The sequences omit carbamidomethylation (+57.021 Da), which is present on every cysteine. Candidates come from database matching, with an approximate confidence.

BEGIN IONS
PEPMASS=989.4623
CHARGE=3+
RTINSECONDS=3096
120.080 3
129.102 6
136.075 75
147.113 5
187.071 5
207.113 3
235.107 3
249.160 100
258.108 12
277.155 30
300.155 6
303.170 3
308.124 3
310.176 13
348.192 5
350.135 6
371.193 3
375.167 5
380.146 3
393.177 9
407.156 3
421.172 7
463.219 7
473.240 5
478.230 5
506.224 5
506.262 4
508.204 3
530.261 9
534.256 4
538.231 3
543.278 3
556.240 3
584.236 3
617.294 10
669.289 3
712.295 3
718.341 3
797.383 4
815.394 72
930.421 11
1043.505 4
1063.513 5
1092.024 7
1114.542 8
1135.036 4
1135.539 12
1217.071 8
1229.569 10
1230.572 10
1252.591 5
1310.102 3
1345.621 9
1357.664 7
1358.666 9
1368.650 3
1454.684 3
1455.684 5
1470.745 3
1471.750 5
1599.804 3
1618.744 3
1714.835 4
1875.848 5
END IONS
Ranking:
- YIADAYSGFTYDQ[Deamidated]LKDALDPTSGYYK	very likely, 95%
Molecular formula: C137H192N28O46
Calculated mass: 2965.3546 Da
Mass error: +3.5 ppm
Residues the ladder does not order: Y1-I2, S7-D12
Ion assignments: imm. F = 120.080, y1-H2O = 129.102, imm. Y = 136.075, y1 = 147.113, int. AD = 187.071, int. AY-CO = 207.113, int. AY = 235.107, a2 = 249.160, int. ADA = 258.108, b2 = 277.155, int. IAD = 300.155, int. YSG = 308.124, y2 = 310.176, b3 = 348.192, int. DAY = 350.135, int. IADA = 371.193, int. TYD = 380.146, int. SGFT = 393.177, int. ADAY = 421.172, b4 = 463.219, y3 = 473.240, int. PTSGY = 506.224, a5 = 506.262, y4 = 530.261, b5 = 534.256, y5 = 617.294, int. PTSGYY = 669.289, y6 = 718.341, y7-H2O = 797.383, y7 = 815.394, y8 = 930.421, y9 = 1043.505, y10 = 1114.542, y20^2 = 1135.539, y21^2 = 1217.071, y11 = 1229.569, y11 13C = 1230.572, y22^2 = 1252.591, y23^2 = 1310.102, y24^2 = 1345.621, y12 = 1357.664, y12 13C = 1358.666, y13 = 1470.745, y13 13C = 1471.750, y14 = 1599.804

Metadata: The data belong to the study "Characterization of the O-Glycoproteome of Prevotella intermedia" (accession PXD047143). The sample material stems from Prevotella intermedia ATCC 25611 = DSM 20706. The sample: strain: ATCC 25611. Digestion enzyme: trypsin. Acquisition was done on Orbitrap Fusion Lumos.